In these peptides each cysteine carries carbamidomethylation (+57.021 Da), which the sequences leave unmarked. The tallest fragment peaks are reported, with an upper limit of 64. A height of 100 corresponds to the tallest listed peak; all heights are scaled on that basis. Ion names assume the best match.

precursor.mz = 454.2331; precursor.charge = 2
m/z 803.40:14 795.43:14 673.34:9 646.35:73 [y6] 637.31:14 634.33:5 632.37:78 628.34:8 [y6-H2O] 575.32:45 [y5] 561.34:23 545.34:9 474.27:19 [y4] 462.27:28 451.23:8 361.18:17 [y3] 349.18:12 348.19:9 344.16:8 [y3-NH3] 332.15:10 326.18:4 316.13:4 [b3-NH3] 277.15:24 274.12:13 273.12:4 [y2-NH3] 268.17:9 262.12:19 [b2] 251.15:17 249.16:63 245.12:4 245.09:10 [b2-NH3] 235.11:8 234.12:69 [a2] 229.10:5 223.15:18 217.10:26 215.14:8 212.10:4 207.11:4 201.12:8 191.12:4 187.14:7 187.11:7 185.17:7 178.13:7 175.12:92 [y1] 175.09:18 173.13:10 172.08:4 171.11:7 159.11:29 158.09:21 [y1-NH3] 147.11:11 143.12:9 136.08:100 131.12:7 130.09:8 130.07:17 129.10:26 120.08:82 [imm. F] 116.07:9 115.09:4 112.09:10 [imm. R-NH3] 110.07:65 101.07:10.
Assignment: NFATLADR
Chance of being right: 99%
Modified residues: none
Chemical formula: C39H62N12O13
Precursor error: -4.7 ppm
Matched intensity: 37%
Backbone bonds with an ion: 5 of 7
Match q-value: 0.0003
Source protein: Peptidyl-prolyl cis-trans isomerase-like 1 (ppi-1, Q7SF72)
Position in protein: 29-36
Taxon: Neurospora crassa
Measured neutral mass: 906.452 Da
Residues whose order the peaks leave open: N1-F2, A6-D7

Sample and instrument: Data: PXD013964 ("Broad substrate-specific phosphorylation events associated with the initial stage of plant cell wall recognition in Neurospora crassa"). Sample: Neurospora crassa. Experimental condition: strain: FGSC 2489; genotype: wild type; medium: Vogel's salts, pre-grown on 2% sucrose; treatment: glucomannodextrins; dose: 2 mM; time: 2 minute. Proteins were subjected to digestion with trypsin. The instrument used was Q Exactive.